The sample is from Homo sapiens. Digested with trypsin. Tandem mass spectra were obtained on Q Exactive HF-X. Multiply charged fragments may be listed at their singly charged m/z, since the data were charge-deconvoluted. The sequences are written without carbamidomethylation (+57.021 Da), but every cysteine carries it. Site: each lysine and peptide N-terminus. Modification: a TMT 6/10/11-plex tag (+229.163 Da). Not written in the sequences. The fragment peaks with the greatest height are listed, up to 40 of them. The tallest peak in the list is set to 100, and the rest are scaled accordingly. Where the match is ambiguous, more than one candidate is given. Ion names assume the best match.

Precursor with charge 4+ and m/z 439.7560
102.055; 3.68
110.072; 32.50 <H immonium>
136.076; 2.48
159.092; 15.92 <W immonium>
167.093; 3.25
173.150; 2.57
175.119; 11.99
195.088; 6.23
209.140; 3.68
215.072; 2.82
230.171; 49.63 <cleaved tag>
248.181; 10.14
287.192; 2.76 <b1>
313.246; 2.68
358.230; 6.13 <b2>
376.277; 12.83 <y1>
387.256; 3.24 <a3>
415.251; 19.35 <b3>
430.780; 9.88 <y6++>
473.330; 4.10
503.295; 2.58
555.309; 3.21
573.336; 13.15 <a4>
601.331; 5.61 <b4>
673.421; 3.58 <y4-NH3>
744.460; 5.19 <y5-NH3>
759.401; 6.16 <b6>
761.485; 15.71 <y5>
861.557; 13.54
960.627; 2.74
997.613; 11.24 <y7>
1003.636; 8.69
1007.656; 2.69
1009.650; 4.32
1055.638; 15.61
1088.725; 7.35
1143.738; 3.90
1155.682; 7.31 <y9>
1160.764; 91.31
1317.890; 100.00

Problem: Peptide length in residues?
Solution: Length: 13 residues.

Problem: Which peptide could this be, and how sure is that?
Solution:
1. GAGWTGHVAGTRK (confidence 99%)

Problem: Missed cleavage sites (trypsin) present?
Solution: Yes, 1; the enzyme did not cut after R12.

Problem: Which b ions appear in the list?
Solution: b1, b2, b3, b4 and b6.

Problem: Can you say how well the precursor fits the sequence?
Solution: The error is +0.2 ppm, given a calculated m/z of 439.7559.